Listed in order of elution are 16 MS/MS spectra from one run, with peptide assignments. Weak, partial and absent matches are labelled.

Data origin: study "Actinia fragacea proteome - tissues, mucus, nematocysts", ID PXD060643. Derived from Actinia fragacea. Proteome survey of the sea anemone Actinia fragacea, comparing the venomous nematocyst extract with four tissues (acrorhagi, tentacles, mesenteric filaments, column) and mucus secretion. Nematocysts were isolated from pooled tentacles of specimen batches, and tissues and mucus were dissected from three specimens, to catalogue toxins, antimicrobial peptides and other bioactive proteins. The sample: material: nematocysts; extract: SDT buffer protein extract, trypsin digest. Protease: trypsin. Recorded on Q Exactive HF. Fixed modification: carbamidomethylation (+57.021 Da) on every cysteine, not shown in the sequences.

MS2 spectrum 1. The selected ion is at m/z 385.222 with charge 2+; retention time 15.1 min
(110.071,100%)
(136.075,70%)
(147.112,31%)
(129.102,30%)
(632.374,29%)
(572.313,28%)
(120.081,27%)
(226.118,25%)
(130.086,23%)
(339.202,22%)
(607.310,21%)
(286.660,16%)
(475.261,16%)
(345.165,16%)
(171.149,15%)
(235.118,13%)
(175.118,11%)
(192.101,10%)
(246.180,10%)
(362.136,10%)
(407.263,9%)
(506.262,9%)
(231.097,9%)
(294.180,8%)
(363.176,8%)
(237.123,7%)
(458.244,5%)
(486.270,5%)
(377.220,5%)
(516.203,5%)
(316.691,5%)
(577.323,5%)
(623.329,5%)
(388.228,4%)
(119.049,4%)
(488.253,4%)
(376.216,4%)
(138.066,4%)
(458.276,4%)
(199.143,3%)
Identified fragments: 147.112 y1+ | 407.263 y3+ | 632.374 y6+ | 316.691 y6++ | 363.176 b4+ | 623.329 b6+ | 129.102 y1-H2O+ | 130.086 y1-NH3+ | 345.165 b4-H2O+ | 376.216 parent-H2O++ | 226.118 internal GPA | 110.071 imm H | 120.081 imm F
Leading candidate: HGPAFLK
Chance of being right: 0.70
Other candidates: other, probability 0.30

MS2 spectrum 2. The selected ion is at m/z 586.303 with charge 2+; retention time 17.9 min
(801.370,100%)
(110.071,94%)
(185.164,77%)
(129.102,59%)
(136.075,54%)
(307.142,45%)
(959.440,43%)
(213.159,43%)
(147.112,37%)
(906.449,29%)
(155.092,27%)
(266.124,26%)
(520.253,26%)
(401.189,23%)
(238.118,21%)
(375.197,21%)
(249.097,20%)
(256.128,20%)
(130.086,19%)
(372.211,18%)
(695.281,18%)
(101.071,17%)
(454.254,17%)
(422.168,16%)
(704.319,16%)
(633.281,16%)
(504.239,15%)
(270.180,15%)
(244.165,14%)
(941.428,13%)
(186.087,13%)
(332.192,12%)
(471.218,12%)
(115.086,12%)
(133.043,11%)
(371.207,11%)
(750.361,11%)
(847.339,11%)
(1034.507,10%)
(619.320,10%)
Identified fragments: 147.112 y1+ | 375.197 y5+ | 504.239 y6+ | 633.281 y7+ | 704.319 y8+ | 801.370 y9+ | 401.189 y9++ | 959.440 y11+ | 213.159 b2+ | 270.180 b3+ | 129.102 y1-H2O+ | 130.086 y1-NH3+ | 941.428 y11-H2O+ | 471.218 y11-H2O++ | 185.164 a2+ | 238.118 internal GTP-H2O | 256.128 internal GTP
Leading candidate: VLGTPAEEGGGGK
Chance of being right: 0.99
Other candidates: none in contention
Monoisotopic mass: 1170.5881 Da; Bonds covered: 8 of 12

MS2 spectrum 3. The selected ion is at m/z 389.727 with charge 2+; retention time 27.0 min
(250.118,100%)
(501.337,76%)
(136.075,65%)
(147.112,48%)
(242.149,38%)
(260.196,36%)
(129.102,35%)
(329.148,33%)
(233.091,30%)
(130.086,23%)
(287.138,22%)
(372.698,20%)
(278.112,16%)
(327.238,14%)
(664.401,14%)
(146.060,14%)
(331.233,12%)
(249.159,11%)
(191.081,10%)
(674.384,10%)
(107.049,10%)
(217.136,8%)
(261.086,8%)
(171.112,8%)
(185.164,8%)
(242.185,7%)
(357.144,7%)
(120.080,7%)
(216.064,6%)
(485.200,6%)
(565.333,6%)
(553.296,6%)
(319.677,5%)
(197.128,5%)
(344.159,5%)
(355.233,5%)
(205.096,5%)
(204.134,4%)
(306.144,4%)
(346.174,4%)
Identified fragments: 147.112 y1+ | 260.196 y2+ | 331.233 y3+ | 501.337 y5+ | 664.401 y6+ | 278.112 b2+ | 129.102 y1-H2O+ | 130.086 y1-NH3+ | 242.185 y2-H2O+ | 261.086 b2-NH3+ | 250.118 a2+ | 171.112 internal IG | 242.149 internal IGA | 355.233 internal IGAL | 136.075 imm Y
Leading candidate: NYIGALK
Chance of being right: 0.98
Other candidates: none in contention
Monoisotopic mass: 777.4385 Da; Bonds covered: 5 of 6

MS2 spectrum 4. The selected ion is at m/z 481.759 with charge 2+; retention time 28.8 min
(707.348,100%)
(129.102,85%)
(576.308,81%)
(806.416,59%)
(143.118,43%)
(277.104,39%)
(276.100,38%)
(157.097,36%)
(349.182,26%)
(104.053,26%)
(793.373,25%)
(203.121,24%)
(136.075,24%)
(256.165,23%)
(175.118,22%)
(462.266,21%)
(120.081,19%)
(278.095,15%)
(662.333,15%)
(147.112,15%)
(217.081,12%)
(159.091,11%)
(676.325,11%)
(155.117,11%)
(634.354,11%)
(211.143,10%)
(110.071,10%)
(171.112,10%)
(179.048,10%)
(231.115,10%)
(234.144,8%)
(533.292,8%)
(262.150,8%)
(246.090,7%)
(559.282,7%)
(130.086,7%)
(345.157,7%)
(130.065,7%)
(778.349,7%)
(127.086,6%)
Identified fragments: 175.118 y1+ | 262.150 y2+ | 349.182 y3+ | 462.266 y4+ | 576.308 y5+ | 707.348 y6+ | 806.416 y7+ | 157.097 b2+ | 256.165 b3+ | 559.282 y5-NH3+ | 129.102 a2+ | 203.121 internal VM-CO | 231.115 internal VM | 246.090 internal MN | 345.157 internal VMN | 104.053 imm M
Leading candidate: GVVMNISSR
Chance of being right: 0.99
Other candidates: none in contention
Monoisotopic mass: 961.5015 Da; Bonds covered: 7 of 8; Protein match: Very-long-chain 3-oxoacyl-CoA reductase-B-like (LOC116298883, A0A6P8I5V7)

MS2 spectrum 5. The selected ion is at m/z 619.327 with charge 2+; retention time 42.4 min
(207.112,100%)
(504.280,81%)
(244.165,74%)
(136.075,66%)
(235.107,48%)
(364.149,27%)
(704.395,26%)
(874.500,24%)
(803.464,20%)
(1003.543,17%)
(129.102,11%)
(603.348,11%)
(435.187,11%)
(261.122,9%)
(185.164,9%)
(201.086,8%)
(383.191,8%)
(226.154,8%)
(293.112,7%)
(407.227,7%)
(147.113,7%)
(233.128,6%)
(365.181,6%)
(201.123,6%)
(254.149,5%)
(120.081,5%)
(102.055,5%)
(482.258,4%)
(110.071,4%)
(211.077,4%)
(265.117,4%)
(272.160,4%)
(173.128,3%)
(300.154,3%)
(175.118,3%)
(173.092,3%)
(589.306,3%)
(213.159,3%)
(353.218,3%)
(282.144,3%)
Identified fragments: 147.113 y1+ | 244.165 y2+ | 407.227 y3+ | 504.280 y4+ | 603.348 y5+ | 704.395 y6+ | 803.464 y7+ | 874.500 y8+ | 1003.543 y9+ | 235.107 b2+ | 364.149 b3+ | 435.187 b4+ | 129.102 y1-H2O+ | 226.154 y2-H2O+ | 207.112 a2+ | 173.092 internal EA-CO | 173.128 internal VT-CO | 201.086 internal EA | 201.123 internal VT | 233.128 internal PY-CO | 254.149 internal AVT-H2O | 261.122 internal PY | 265.117 internal YE-CO | 272.160 internal AVT | 282.144 internal EAV-H2O | 293.112 internal YE | 300.154 internal EAV | 102.055 imm E | 136.075 imm Y
Leading candidate: AYEAVTVPYPK
Chance of being right: 0.99
Other candidates: none in contention
Monoisotopic mass: 1236.6390 Da; Bonds covered: 9 of 10; Protein match: ATP synthase subunit d, mitochondrial (LOC116302693, A0A6P8ILQ7)

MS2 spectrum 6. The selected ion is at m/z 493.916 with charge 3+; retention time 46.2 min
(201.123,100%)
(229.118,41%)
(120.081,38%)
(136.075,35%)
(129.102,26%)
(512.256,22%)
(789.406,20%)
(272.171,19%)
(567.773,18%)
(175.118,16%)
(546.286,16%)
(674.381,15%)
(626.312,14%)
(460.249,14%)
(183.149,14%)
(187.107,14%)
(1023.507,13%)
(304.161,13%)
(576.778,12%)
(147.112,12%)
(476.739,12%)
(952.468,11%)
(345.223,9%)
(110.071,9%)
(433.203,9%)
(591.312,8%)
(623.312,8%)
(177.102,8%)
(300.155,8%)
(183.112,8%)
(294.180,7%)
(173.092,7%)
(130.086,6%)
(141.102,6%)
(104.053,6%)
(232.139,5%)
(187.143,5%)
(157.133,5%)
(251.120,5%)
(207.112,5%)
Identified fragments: 175.118 y1+ | 304.161 y2+ | 433.203 y3+ | 546.286 y4+ | 674.381 y5+ | 789.406 y6+ | 952.468 y7+ | 476.739 y7++ | 1023.507 y8+ | 512.256 y8++ | 576.778 y9++ | 626.312 y10++ | 229.118 b2+ | 567.773 y9-H2O++ | 201.123 a2+ | 300.155 internal VEA | 136.075 imm Y
Leading candidate: DLVEAYDKIEER
Chance of being right: 0.99
Other candidates: none in contention
Monoisotopic mass: 1478.7253 Da; Bonds covered: 10 of 11; Protein match: Guanylate-binding protein 4-like (LOC116308678, A0A6P8JBE5)

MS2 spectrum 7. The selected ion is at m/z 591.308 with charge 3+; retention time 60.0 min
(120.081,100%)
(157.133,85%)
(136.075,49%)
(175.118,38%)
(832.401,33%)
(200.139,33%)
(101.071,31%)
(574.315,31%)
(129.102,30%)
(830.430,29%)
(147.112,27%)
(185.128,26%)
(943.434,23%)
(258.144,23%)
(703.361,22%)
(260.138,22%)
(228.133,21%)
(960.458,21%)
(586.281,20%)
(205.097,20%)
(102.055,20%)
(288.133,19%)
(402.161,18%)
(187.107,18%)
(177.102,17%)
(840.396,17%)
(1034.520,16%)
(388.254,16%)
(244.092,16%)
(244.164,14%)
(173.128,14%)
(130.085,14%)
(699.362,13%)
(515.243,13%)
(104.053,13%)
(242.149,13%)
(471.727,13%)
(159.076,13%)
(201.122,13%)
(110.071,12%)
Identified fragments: 147.112 y1+ | 388.254 y3+ | 574.315 y5+ | 703.361 y6+ | 832.401 y7+ | 960.458 y8+ | 185.128 b2+ | 586.281 b6+ | 699.362 b7+ | 129.102 y1-H2O+ | 130.085 y1-NH3+ | 258.144 y2-NH3+ | 943.434 y8-NH3+ | 471.727 y8-H2O++ | 157.133 a2+ | 244.164 a3+ | 402.161 internal SAQD | 101.071 imm Q | 102.055 imm E
Leading candidate: AISAQDLLQEEGELQK
Chance of being right: 0.99
Other candidates: none in contention
Monoisotopic mass: 1770.9000 Da; Bonds covered: 9 of 15; Protein match: AP complex subunit sigma (LOC116293371, A0A6P8HVN3)

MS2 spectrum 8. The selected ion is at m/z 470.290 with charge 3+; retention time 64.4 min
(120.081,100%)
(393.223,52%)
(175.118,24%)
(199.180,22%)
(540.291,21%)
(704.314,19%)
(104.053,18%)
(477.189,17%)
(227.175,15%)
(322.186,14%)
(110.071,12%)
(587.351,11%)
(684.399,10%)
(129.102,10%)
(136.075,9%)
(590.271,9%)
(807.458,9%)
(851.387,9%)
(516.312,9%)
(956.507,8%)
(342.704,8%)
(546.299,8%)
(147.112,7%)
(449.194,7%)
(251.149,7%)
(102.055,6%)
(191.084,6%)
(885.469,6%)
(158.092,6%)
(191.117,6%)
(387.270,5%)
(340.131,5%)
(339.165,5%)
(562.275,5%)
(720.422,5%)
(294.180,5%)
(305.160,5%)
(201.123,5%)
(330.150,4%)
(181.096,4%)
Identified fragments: 175.118 y1+ | 387.270 y3+ | 516.312 y4+ | 587.351 y5+ | 294.180 y5++ | 684.399 y6+ | 342.704 y6++ | 885.469 y9+ | 956.507 y10+ | 227.175 b2+ | 158.092 y1-NH3+ | 199.180 a2+ | 102.055 imm E
Leading candidate: LIILASGGPAELVR
Chance of being right: 0.99
Other candidates: none in contention
Monoisotopic mass: 1407.8449 Da; Bonds covered: 8 of 13; Protein match: Catenin beta-like (LOC116295444, A0A6P8I2I0)

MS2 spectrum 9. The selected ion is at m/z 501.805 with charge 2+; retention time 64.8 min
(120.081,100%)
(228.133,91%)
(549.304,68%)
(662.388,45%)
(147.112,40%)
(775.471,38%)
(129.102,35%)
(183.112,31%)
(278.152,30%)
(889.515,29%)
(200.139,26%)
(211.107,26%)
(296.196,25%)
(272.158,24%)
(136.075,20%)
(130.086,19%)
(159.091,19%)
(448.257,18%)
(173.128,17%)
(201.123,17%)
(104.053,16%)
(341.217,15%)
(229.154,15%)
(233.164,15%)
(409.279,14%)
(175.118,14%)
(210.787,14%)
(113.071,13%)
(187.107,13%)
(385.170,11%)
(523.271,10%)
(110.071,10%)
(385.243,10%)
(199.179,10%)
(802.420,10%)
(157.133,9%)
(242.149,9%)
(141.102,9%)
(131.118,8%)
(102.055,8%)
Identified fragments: 147.112 y1+ | 278.152 y2+ | 448.257 y4+ | 549.304 y5+ | 662.388 y6+ | 775.471 y7+ | 889.515 y8+ | 228.133 b2+ | 341.217 b3+ | 129.102 y1-H2O+ | 130.086 y1-NH3+ | 211.107 b2-NH3+ | 200.139 a2+ | 272.158 internal LTG | 385.243 internal LLTG | 104.053 imm M
Leading candidate: LNLLTGLMK
Chance of being right: 0.99
Other candidates: none in contention
Monoisotopic mass: 1001.5943 Da; Bonds covered: 7 of 8; Protein match: Probable 2-oxoglutarate dehydrogenase E1 component DHKTD1, mitochondrial (LOC116286237, A0A6P8H766)

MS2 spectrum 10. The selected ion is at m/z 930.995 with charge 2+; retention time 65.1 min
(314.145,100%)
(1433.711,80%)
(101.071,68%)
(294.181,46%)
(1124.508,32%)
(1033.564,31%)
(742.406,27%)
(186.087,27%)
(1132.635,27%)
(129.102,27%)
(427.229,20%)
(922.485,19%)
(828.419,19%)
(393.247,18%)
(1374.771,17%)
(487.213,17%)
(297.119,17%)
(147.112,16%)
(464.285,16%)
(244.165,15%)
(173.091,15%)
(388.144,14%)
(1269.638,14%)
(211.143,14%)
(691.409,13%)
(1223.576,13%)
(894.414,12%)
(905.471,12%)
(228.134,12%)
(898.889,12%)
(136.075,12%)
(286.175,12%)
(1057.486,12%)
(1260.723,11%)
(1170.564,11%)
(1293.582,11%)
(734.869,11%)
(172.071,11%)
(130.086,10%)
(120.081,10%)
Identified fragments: 147.112 y1+ | 294.181 y2+ | 393.247 y3+ | 464.285 y4+ | 691.409 y6+ | 1033.564 y9+ | 1132.635 y10+ | 1260.723 y11+ | 1374.771 y12+ | 172.071 b2+ | 388.144 b4+ | 487.213 b5+ | 828.419 b8+ | 1057.486 b10+ | 1170.564 b11+ | 1269.638 b12+ | 734.869 b14++ | 129.102 y1-H2O+ | 130.086 y1-NH3+ | 922.485 parent-NH3++ | 101.071 imm Q | 120.081 imm F
Leading candidate: GNTDVNKVNDIVQAVFK
Chance of being right: 0.99
Other candidates: none in contention
Monoisotopic mass: 1859.9741 Da; Bonds covered: 13 of 16; Protein match: Uncharacterized protein LOC116287358 isoform X1 (LOC116287358, A0A6P8H366)
Another precursor seems to contribute: ANQLPLVTEFSDETAPK [z=2] - 186.087 b2+ | 244.165 y2+ | 314.145 b3+ | 427.229 b4+ | 894.414 y8+ | 1124.508 y10+ | 1223.576 y11+ | 1433.711 y13+

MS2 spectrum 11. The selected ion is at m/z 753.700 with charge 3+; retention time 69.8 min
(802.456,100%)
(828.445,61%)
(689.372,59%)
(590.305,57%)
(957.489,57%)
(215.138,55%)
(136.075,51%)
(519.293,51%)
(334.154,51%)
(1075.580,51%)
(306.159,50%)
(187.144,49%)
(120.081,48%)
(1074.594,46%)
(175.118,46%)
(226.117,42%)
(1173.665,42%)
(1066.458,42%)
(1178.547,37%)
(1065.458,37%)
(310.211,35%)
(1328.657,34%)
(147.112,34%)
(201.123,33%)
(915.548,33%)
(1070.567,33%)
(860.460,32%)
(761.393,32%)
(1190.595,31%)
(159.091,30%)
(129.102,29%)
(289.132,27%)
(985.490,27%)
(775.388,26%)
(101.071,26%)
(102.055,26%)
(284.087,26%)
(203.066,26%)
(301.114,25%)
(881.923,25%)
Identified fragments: 175.118 y1+ | 828.445 y7+ | 957.489 y8+ | 1070.567 y9+ | 1328.657 y11+ | 284.087 b3-H2O+ | 102.055 a1+ | 301.114 internal GDQ | 101.071 imm Q | 120.081 imm F
Leading candidate: EGDQSTVTLEELEGQFHALR
Chance of being right: 0.90
Other candidates: none in contention
Monoisotopic mass: 2258.0815 Da; Bonds covered: 5 of 19; Protein match: DnaJ homolog subfamily C member 13-like (LOC116306212, A0A6P8IY77)
Another precursor seems to contribute: WFVTLVNQPQFK [z=2] - 147.112 y1+ | 334.154 b2+ | 519.293 y4+ | 761.393 y6+ | 860.460 b7+ | 1074.594 y9+ | 1173.665 y10+

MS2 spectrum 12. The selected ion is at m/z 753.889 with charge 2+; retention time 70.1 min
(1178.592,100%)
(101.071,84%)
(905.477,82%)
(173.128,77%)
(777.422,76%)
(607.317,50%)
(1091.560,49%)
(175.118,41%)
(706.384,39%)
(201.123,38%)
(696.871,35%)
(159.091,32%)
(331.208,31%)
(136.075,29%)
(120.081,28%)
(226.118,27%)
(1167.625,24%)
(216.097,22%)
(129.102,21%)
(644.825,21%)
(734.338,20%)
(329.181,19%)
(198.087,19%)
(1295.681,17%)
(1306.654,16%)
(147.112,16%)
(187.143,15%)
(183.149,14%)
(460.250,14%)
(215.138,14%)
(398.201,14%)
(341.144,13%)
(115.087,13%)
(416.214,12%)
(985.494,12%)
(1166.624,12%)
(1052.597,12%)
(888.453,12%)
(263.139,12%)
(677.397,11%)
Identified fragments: 175.118 y1+ | 331.208 y3+ | 460.250 y4+ | 607.317 y5+ | 706.384 y6+ | 777.422 y7+ | 905.477 y8+ | 1091.560 y9+ | 1178.592 y10+ | 1306.654 y11+ | 201.123 b2+ | 329.181 b3+ | 416.214 b4+ | 888.453 y8-NH3+ | 644.825 y11-H2O++ | 398.201 b4-H2O+ | 173.128 a2+ | 198.087 internal QS-H2O | 216.097 internal QS | 101.071 imm Q | 120.081 imm F | 159.091 imm W
Leading candidate: SLQSWQAVFEGVR
Chance of being right: 0.99
Other candidates: none in contention
Monoisotopic mass: 1505.7627 Da; Bonds covered: 10 of 12; Protein match: MAM and LDL-receptor class A domain-containing protein 2-like (LOC116297172, A0A6P8I808)

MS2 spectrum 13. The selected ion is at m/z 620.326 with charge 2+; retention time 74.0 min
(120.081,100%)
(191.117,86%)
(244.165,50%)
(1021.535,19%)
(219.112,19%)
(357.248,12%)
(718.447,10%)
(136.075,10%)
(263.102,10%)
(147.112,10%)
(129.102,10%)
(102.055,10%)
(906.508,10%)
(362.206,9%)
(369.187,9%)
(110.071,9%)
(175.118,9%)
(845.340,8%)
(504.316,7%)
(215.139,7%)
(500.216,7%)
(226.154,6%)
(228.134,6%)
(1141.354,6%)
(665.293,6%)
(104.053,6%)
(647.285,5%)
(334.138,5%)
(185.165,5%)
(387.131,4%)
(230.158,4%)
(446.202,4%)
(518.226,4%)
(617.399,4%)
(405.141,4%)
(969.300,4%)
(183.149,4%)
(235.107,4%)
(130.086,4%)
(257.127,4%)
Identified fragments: 147.112 y1+ | 244.165 y2+ | 357.248 y3+ | 504.316 y4+ | 617.399 y5+ | 718.447 y6+ | 906.508 y8+ | 1021.535 y9+ | 219.112 b2+ | 334.138 b3+ | 129.102 y1-H2O+ | 130.086 y1-NH3+ | 226.154 y2-H2O+ | 191.117 a2+ | 215.139 internal TL | 235.107 internal FD-CO | 263.102 internal FD | 362.206 internal TLF | 405.141 internal DGMT | 104.053 imm M | 120.081 imm F
Leading candidate: AFDGMTLFLPK
Chance of being right: 0.99
Other candidates: none in contention
Monoisotopic mass: 1238.6369 Da; Bonds covered: 8 of 10; Protein match: Piwi-like protein 1 (LOC116294737, A0A6P8HSQ4)

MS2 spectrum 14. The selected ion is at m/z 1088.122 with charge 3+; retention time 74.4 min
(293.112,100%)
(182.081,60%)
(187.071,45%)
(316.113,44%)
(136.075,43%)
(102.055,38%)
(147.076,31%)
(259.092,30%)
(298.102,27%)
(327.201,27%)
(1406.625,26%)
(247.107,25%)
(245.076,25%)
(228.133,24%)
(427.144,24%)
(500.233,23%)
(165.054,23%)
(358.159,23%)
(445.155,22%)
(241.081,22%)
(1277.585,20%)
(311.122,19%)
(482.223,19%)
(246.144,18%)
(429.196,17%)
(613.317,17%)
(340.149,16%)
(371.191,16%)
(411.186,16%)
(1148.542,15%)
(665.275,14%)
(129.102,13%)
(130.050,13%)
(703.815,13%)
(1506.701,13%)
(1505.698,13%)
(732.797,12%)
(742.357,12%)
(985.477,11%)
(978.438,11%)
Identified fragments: 182.081 y1+ | 311.122 y2+ | 245.076 b2+ | 358.159 b3+ | 429.196 b4+ | 500.233 b5+ | 613.317 b6+ | 742.357 b7+ | 985.477 b9+ | 1148.542 b10+ | 1277.585 b11+ | 1406.625 b12+ | 703.815 b12++ | 1505.698 b13+ | 293.112 y2-H2O+ | 340.149 b3-H2O+ | 411.186 b4-H2O+ | 482.223 b5-H2O+ | 102.055 a1+ | 187.071 internal EG | 241.081 internal EE-H2O | 259.092 internal EE | 298.102 internal EGE-H2O | 316.113 internal EGE | 371.191 internal DLAA | 445.155 internal EGEE | 136.075 imm Y | 1506.701 b13+ iso1
Leading candidate: EDLAALEKDYEEVGVDSIDDEGEDEGEEY
Chance of being right: 0.90
Other candidates: none in contention
Monoisotopic mass: 3261.3368 Da; Bonds covered: 13 of 28; Protein match: Tubulin alpha-1 chain-like (LOC116304059, A0A6P8ITI7)

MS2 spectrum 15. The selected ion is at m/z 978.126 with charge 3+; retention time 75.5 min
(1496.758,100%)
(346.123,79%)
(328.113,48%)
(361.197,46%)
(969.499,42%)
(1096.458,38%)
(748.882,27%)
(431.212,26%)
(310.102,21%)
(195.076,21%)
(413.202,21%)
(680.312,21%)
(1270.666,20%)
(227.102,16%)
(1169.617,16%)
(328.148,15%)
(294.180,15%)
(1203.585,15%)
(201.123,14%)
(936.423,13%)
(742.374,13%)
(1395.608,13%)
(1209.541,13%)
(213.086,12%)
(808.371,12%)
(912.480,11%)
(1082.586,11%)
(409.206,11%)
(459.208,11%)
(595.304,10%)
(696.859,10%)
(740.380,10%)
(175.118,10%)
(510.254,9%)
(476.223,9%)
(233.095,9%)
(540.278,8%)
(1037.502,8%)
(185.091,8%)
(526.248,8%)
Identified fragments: 175.118 y1+ | 361.197 y2+ | 476.223 y3+ | 680.312 y5+ | 808.371 y6+ | 936.423 y7+ | 1096.458 y8+ | 1209.541 y9+ | 1395.608 y11+ | 233.095 a2+ | 413.202 internal TPDV | 526.248 internal PDVVD
Leading candidate: EMPLLFHGTTPDVVDAICQQGFDWR
Chance of being right: 0.90
Other candidates: none in contention
Monoisotopic mass: 2931.3684 Da; Bonds covered: 9 of 24; Protein match: Protein mono-ADP-ribosyltransferase PARP12-like (LOC116300153, A0A6P8I9U6)

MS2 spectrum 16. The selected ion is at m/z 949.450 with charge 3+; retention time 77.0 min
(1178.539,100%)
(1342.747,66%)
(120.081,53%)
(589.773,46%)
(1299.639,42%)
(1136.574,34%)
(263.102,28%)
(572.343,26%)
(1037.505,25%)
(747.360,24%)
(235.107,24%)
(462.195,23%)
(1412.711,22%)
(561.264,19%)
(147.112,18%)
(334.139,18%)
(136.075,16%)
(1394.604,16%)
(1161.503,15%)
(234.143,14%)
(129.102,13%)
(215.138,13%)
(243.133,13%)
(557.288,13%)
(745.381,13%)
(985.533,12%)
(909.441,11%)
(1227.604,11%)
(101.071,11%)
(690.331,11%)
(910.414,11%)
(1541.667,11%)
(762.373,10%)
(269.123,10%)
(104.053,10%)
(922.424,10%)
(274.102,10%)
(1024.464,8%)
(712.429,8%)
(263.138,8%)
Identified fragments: 147.112 y1+ | 234.143 y2+ | 690.331 y6+ | 747.360 y7+ | 910.414 y8+ | 1024.464 y9+ | 1178.539 y11+ | 589.773 y11++ | 1394.604 y13+ | 1541.667 y14+ | 263.102 b2+ | 334.139 b3+ | 462.195 b4+ | 561.264 b5+ | 745.381 b7+ | 129.102 y1-H2O+ | 1161.503 y11-NH3+ | 235.107 a2+ | 215.138 internal TL | 269.123 internal PGN | 101.071 imm Q | 104.053 imm M | 120.081 imm F | 136.075 imm Y
Leading candidate: DFAQVLASQMTLFSEPGNYGNDNLSK
Chance of being right: 0.99
Other candidates: none in contention
Monoisotopic mass: 2845.3229 Da; Bonds covered: 14 of 25; Protein match: Vesicle-associated membrane protein 7 (LOC116289903, A0A6P8HAR4)